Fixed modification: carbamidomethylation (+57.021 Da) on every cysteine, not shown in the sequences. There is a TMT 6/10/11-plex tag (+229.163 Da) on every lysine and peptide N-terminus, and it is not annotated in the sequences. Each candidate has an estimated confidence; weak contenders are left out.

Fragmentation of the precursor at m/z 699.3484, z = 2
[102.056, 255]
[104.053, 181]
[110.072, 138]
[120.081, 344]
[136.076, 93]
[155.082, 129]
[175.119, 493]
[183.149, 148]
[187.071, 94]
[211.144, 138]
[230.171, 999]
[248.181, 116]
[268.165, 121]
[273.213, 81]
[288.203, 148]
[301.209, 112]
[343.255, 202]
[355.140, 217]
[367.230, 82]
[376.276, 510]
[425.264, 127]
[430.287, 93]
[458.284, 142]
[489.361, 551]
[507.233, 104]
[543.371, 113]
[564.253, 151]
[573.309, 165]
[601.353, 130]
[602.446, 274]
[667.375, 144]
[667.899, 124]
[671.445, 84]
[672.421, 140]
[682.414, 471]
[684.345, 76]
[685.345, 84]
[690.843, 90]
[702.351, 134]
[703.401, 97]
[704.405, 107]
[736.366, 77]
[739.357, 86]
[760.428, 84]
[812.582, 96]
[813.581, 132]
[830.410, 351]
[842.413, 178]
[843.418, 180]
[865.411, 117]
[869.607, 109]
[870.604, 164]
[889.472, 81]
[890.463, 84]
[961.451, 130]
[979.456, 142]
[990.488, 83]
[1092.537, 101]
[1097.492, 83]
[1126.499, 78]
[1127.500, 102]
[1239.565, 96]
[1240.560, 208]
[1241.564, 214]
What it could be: {"ACFGAENLMR": 0.99}
Mods: only the fixed ones
Formula: C56[13C]4H97N16[15N]O17S2
Precursor mass error: +2.0 ppm
Bond coverage: 6 of 9
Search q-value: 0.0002
Order taken from the database: C2-A5
Explained peaks:
[102.056, 255] immonium E
[104.053, 181] immonium M
[110.072, 138] unknown
[120.081, 344] immonium F
[136.076, 93] unknown
[155.082, 129] unknown
[175.119, 493] y1
[183.149, 148] unknown
[187.071, 94] unknown
[211.144, 138] unknown
[230.171, 999] whole tag
[248.181, 116] unknown
[268.165, 121] unknown
[273.213, 81] a1
[288.203, 148] unknown
[301.209, 112] b1
[343.255, 202] unknown
[355.140, 217] unknown
[367.230, 82] unknown
[376.276, 510] unknown
[425.264, 127] unknown
[430.287, 93] unknown
[458.284, 142] unknown
[489.361, 551] unknown
[507.233, 104] unknown
[543.371, 113] unknown
[564.253, 151] unknown
[573.309, 165] unknown
[601.353, 130] unknown
[602.446, 274] unknown
[667.375, 144] unknown
[667.899, 124] unknown
[671.445, 84] unknown
[672.421, 140] unknown
[682.414, 471] unknown
[684.345, 76] unknown
[685.345, 84] unknown
[690.843, 90] prec-NH3 2+
[702.351, 134] unknown
[703.401, 97] unknown
[704.405, 107] unknown
[736.366, 77] b5
[739.357, 86] unknown
[760.428, 84] unknown
[812.582, 96] unknown
[813.581, 132] unknown
[830.410, 351] unknown
[842.413, 178] unknown
[843.418, 180] unknown
[865.411, 117] b6
[869.607, 109] unknown
[870.604, 164] unknown
[889.472, 81] unknown
[890.463, 84] unknown
[961.451, 130] b7-H2O
[979.456, 142] b7
[990.488, 83] unknown
[1092.537, 101] b8
[1097.492, 83] y9
[1126.499, 78] unknown
[1127.500, 102] unknown
[1239.565, 96] unknown
[1240.560, 208] unknown
[1241.564, 214] unknown
Looks chimeric with: HNEETGDNVGPLIIK (3+, m/z 698.73): y1 376.28, y2 489.36, y3 602.45, b4 739.36, y5 812.58, y6 869.61, b8 1126.50

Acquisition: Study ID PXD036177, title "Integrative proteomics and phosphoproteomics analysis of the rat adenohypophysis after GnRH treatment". Source organism: Rattus norvegicus. The sample: material: adenohypophysis; multiplexed conditions: negative control and GnRH (gonadorelin) treated. The digest was prepared with trypsin. Mass spectrometer: Q Exactive HF. Fragmentation method: HCD.